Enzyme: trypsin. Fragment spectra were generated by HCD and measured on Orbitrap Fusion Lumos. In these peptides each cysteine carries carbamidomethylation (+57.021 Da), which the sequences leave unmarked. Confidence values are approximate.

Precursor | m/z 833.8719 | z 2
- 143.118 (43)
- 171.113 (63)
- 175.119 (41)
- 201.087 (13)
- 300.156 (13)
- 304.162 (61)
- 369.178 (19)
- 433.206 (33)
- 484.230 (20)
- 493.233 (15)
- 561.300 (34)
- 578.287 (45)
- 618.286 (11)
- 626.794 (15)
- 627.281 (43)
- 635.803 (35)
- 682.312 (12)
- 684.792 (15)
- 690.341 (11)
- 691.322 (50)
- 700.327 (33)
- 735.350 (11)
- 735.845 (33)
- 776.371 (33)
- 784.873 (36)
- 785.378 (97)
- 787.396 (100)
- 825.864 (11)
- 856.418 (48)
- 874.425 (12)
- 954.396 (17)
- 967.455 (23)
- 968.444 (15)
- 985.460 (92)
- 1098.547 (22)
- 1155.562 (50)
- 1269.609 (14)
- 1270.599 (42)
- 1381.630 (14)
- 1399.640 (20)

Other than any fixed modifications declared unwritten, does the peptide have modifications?
Yes. Reportable: phosphorylation on S8.

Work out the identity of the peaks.
a(2) (143.12); b(2) (171.11); y(1) (175.12); int. AE (201.09); b(3) (300.16); y(2) (304.16); y(3) (433.21); y(8)-H3PO4^2 (493.23); y(4) (561.30); y(10)-H3PO4^2 (578.29); y(10)^2 (627.28); y(5) (690.34); y(13)-H3PO4^2 (735.35); y(6) (787.40); y(7)-H3PO4 (856.42); y(7) (954.40); y(8)-H3PO4 (985.46); y(9)-H3PO4 (1098.55); y(10)-H3PO4 (1155.56); y(11)-H3PO4 (1269.61)

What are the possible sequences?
{"VAENGLES(ph)PEKEER": 0.99}

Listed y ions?
y1, y2, y3, y4, y5, y6, y7 and y10.

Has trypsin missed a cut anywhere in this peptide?
1, located after K11.